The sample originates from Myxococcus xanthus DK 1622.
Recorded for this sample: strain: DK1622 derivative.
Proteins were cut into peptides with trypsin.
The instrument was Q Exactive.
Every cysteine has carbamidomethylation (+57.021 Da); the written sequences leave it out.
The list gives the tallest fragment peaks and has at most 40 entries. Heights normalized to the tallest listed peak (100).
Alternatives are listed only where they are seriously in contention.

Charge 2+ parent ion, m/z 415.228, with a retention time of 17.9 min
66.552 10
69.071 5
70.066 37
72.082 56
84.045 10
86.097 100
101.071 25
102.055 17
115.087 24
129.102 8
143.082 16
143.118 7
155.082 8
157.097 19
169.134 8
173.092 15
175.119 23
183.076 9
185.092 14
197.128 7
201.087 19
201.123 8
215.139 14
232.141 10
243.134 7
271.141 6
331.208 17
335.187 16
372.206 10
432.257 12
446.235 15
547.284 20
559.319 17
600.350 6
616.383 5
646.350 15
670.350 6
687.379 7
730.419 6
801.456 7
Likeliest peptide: AAQLDVGR
Match probability: 90%
Formula: C34H60N12O12
Monoisotopic mass: 828.4454 Da
Ion assignments:
66.552 10 none
69.071 5 none
70.066 37 none
72.082 56 Imm-V
84.045 10 Imm-Q-NH3
86.097 100 Imm-L/I
101.071 25 Imm-Q
102.055 17 none
115.087 24 a(2)
129.102 8 int(VG-CO)
143.082 16 b(2)
143.118 7 none
155.082 8 none
157.097 19 int(VG)
169.134 8 none
173.092 15 none
175.119 23 y(1)
183.076 9 none
185.092 14 none
197.128 7 none
201.087 19 none
201.123 8 none
215.139 14 none
232.141 10 y(2)
243.134 7 none
271.141 6 b(3)
331.208 17 y(3)
335.187 16 y(6)-H2O(2+)
372.206 10 none
432.257 12 none
446.235 15 y(4)
547.284 20 none
559.319 17 y(5)
600.350 6 none
616.383 5 none
646.350 15 none
670.350 6 y(6)-NH3
687.379 7 y(6)
730.419 6 none
801.456 7 none